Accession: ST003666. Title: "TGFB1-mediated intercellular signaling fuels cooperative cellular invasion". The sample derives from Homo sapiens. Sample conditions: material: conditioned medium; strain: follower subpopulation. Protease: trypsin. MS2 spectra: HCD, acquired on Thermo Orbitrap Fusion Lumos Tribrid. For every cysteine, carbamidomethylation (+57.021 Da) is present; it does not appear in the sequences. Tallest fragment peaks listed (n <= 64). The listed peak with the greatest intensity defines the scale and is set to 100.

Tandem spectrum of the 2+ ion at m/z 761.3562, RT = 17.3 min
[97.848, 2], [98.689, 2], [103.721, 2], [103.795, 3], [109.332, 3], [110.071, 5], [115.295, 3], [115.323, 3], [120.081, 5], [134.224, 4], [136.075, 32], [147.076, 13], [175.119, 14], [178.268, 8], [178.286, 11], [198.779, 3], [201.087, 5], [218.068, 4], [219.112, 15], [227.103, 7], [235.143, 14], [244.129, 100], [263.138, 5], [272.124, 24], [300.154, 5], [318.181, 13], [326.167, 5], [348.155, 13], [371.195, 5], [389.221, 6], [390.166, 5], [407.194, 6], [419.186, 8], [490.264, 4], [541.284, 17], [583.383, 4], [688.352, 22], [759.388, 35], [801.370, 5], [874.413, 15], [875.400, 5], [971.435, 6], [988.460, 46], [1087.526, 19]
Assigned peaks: y1+ (175.12) | y5+ (541.28) | y6+ (688.35) | y7+ (759.39) | y8+ (874.41) | y9+ (988.46) | y10+ (1087.53) | b3+ (272.12) | y7-H2O++ (371.20) | y9-NH3+ (971.44) | a3+ (244.13) | internal-AF (219.11) | internal-VY-CO (235.14) | internal-VY (263.14) | Imm-H (110.07) | Imm-F (120.08) | Imm-Y (136.08)
Interpretation: GDVYVNDAFGTAHR 0.99
PTMs: none | Molecular formula: C66H96N20O22 | Precursor error: -1.9 ppm | Explained intensity: 71% | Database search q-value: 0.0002 | Specificity: one end was not made by the enzyme | Residues whose order the peaks leave open: G1-V3, G10-H13